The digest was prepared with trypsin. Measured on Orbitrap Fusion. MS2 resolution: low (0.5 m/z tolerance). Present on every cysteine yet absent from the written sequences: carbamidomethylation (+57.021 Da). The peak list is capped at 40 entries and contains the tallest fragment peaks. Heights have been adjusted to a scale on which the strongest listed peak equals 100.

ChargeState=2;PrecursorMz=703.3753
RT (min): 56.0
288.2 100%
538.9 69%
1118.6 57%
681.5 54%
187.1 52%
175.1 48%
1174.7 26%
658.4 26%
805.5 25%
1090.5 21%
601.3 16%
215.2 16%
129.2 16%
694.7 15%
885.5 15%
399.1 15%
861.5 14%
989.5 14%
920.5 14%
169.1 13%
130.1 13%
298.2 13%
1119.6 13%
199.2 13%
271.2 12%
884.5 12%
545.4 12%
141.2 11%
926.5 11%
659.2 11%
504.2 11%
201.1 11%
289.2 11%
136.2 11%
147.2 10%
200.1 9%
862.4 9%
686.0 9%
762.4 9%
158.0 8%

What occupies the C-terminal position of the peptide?
R (arginine).

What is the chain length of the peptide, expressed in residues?
Number of residues: 11.

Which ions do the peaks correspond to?
288.2 y2
538.9 y8++
1118.6 b9
187.1 a2
175.1 y1
1174.7 y9-NH3
658.4 y5
805.5 y6
1090.5 a9
601.3 b5
215.2 b2
694.7 precursor-H2O++
399.1 y3-H2O
861.5 b7
989.5 b8
920.5 y7
1119.6 b9 isotope
271.2 y2-NH3
545.4 y4
659.2 y5 isotope
862.4 b7 isotope
158.0 y1-NH3

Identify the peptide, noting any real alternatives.
TLDRDFIQEIR
Reliability: confident
Other candidates: none close

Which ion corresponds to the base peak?
You are looking at y2 at m/z 288.2, which corresponds to the last 2 residues (IR), charge 1+.

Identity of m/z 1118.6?
For m/z 1118.6, the assignment is b9: the first 9 residues (TLDRDFIQE), charge 1+.

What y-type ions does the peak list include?
y1, y2, y4, y5, y6, y7 and y8.